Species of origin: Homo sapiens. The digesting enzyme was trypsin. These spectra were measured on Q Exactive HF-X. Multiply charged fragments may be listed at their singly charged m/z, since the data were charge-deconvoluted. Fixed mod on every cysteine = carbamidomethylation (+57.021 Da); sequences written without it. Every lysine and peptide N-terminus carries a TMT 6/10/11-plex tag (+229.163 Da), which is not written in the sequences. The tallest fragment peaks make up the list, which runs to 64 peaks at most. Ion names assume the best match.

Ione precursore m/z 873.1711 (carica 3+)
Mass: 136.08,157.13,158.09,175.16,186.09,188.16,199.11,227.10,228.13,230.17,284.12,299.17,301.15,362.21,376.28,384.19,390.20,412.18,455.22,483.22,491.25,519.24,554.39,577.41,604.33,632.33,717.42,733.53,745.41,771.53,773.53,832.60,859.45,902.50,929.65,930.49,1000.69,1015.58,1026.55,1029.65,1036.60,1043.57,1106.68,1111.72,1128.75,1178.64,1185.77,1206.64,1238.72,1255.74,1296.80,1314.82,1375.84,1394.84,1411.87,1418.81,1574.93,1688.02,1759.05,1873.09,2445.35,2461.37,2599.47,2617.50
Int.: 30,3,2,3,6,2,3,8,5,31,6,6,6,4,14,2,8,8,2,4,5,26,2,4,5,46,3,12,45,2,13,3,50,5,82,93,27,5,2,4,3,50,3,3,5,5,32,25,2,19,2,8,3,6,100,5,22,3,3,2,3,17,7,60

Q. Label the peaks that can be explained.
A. y9 at 1411.87; b6 at 930.49; y4 at 929.65; precursor at 2617.50; b5 at 859.45; b7 at 1043.57; b3 at 632.33; b4 at 745.41; y7 at 1185.77; intact tag at 230.17; Y immonium at 136.08; y5 at 1000.69; b2 at 519.24; b8 at 1206.64; y10 at 1574.93; y1 at 376.28; y2 at 733.53; b1 at 390.20; int(PE) at 227.10; int(PEGQ) at 412.18; y8 at 1314.82; int(INA) at 299.17; y9-NH3 at 1394.84; int(PEG) at 284.12; int(NA) at 186.09; int(IN) at 228.13; y6 at 1128.75; a8 at 1178.64; a3 at 604.33; a2 at 491.25; a7 at 1015.58; a6 at 902.50; int(PEGQA) at 483.22; a1 at 362.21; int(PE-CO) at 199.11; a4 at 717.42; y3 at 832.60; y6-NH3 at 1111.72; y12 at 1759.05; y11 at 1688.02; b7-NH3 at 1026.55; int(PVK) at 554.39; int(NA-CO) at 158.09; y13 at 1873.09; y8-H2O at 1296.80

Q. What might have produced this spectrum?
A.
  CELINALYPEGQAPVKK (confidence 99%)

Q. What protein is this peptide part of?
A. Transgelin-2 (TAGLN2, P37802), residues 63 to 79.

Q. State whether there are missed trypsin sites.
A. The number of missed sites is 1: after K16.

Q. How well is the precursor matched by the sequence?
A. Error -0.1 ppm vs. calculated m/z 873.1712.

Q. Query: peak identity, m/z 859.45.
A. The peak at m/z 859.45 is assigned to b5, which represents the first 5 residues (CELIN), charge 1+.